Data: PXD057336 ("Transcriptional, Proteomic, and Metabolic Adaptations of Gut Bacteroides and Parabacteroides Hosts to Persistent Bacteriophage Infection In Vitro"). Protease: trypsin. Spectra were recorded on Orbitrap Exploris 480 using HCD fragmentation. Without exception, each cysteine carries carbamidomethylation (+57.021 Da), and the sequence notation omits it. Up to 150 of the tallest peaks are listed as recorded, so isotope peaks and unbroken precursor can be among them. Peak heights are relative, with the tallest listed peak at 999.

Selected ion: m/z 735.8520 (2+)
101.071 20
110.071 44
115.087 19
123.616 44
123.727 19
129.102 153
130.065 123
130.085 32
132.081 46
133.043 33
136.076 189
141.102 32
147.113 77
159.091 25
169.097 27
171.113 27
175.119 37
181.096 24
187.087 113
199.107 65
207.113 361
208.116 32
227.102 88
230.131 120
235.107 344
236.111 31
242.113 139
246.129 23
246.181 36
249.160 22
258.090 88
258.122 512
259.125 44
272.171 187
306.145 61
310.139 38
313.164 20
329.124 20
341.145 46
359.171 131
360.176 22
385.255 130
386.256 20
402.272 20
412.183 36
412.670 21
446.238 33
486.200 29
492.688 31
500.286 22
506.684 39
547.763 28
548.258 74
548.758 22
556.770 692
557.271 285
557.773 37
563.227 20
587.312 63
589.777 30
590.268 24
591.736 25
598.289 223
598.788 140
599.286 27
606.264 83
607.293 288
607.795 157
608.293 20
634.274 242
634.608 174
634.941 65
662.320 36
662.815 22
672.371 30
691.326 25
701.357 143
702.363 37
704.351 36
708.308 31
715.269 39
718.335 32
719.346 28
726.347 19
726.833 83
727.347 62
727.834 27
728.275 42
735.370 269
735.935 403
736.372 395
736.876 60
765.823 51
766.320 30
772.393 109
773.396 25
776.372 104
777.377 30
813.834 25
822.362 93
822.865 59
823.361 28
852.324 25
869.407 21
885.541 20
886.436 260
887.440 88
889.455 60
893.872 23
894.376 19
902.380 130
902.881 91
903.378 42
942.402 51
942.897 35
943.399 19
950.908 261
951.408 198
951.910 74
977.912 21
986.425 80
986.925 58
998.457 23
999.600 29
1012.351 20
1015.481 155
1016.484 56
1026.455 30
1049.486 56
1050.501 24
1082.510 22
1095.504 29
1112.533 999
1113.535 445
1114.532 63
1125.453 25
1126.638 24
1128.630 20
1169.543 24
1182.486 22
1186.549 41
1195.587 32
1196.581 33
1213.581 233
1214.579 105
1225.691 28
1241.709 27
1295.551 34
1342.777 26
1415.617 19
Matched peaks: 175.119 y1+, 272.171 y2+, 385.255 y3+, 500.286 y4+, 587.312 y5+, 701.357 y6+, 772.393 y7+, 886.436 y8+, 1015.481 y9+, 1112.533 y10+, 556.770 y10++, 1213.581 y11+, 607.293 y11++, 258.122 b2+, 359.171 b3+, 869.407 y8-NH3+, 998.457 y9-NH3+, 1095.504 y10-NH3+, 547.763 y10-H2O++, 548.258 y10-NH3++, 598.289 y11-H2O++, 691.326 y12-H2O++, 230.131 a2+, 171.113 internal TP-CO, 181.096 internal TP-H2O, 199.107 internal TP, 227.102 internal PE, 341.145 internal PEN, 412.183 internal PENA, 159.091 immonium W, 259.125 b2+ M+1, 360.176 b3+ M+1, 386.256 y3+ M+1, 548.758 y10-NH3++ M+1, 557.271 y10++ M+1, 557.773 y10++ M+2, 598.788 y11-H2O++ M+1, 599.286 y11-H2O++ M+2, 607.795 y11++ M+1, 608.293 y11++ M+2, 702.363 y6+ M+1, 773.396 y7+ M+1, 887.440 y8+ M+1, 1016.484 y9+ M+1, 1113.535 y10+ M+1, 1114.532 y10+ M+2, 1214.579 y11+ M+1
Interpretation: AWTPENANSDIPR
Confidence in the match: near certain, 99%
Modifications: none
Monoisotopic mass: 1469.6899 Da
Intensity explained: 49%
Bond coverage: 11 of 12
Species: Bacteroides intestinalis
Precursor neutral mass: 1469.689 Da
Order not shown by the fragments: A1-W2
Likely interfering peptide: AYAPCIDNDHCLGICGNQK (3+, m/z 735.99): 147.113 y1+, 235.107 b2+, 306.145 b3+, 446.238 y4+, 563.227 b5+, 606.264 y5+, 719.346 y6+, 776.372 y7+, 889.455 y8+, 1049.486 y9+, 1186.549 y10+, 1415.617 y12+